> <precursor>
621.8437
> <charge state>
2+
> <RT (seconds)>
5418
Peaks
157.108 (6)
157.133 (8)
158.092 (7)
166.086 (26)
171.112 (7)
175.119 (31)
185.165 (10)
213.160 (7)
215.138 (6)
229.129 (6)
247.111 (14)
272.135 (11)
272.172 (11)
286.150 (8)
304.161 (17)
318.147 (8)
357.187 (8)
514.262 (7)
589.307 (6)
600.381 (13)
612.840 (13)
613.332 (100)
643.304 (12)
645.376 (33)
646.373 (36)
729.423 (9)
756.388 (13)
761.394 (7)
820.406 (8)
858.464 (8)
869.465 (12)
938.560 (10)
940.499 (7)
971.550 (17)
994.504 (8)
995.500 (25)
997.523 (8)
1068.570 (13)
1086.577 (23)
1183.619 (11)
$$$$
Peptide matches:
- RDIEELIAGAR, very high
Mods: none | Formula: C52H91N17O18 | Matched intensity: 56% | Bonds covered: 10 of 10 | Residues the ladder does not order: none
Peak assignments: 613.332 = precursor-NH3 2+ | 175.119 = y1 | 1086.577 = y10 | 971.550 = y9 | 600.381 = y6 | 612.840 = precursor-H2O 2+ | 756.388 = b6 | 1068.570 = b10 | 869.465 = b7 | 643.304 = b5 | 272.135 = b2 | 729.423 = y7 | 286.150 = y3-NH3 | 357.187 = y4-NH3 | 858.464 = y8 | 997.523 = b9 | 940.499 = b8 | 158.092 = y1-NH3 | 514.262 = b4 | 229.129 = y2-NH3 | 157.108 = y1-H2O

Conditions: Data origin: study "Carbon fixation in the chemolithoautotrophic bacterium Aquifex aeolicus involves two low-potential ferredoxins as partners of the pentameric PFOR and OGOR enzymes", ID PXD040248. The sample comes from Aquifex aeolicus. The sample: strain: VF5; material: cells; medium: SME mineral medium with thiosulfate under H2/CO2; time: late exponential phase; extract: total protein extract (5% SDS), S-Trap digestion. enzyme=trypsin. Acquisition details: instrument Q Exactive, fragmentation HCD.